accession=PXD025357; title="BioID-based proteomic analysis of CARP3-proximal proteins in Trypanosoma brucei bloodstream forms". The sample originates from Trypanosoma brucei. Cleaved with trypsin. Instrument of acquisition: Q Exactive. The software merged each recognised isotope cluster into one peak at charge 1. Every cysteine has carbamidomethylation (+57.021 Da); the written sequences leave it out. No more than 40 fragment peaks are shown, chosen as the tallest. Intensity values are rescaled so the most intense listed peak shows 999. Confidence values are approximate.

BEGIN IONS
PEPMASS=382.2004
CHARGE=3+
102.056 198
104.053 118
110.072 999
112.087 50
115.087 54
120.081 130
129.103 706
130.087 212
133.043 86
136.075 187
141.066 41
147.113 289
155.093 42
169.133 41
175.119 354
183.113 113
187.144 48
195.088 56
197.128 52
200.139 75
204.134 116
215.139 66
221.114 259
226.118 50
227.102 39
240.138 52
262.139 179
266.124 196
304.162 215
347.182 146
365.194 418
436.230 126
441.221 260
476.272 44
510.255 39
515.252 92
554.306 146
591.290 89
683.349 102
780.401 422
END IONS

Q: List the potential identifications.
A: HQVPELHER (confidence 99%)

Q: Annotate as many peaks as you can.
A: y1 = 175.119; y2 = 304.162; y3 = 441.221; y3^2+ = 221.114; y4 = 554.306; y5 = 683.349; y6 = 780.401; b2 = 266.124; b3 = 365.194; b5 = 591.290; b3-18 = 347.182; int(VP-28) = 169.133; int(VP) = 197.128; int(PE) = 227.102; E immonium = 102.056; H immonium = 110.072; R-17 immonium = 112.087

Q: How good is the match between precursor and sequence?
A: Calculation gives m/z 382.2001, hence an error of +0.8 ppm.

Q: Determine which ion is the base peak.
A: Peak m/z 110.072 -> H immonium: the immonium ion of histidine.

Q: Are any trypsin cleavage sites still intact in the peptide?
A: Missed sites: 0.

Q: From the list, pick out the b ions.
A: b2, b3 and b5.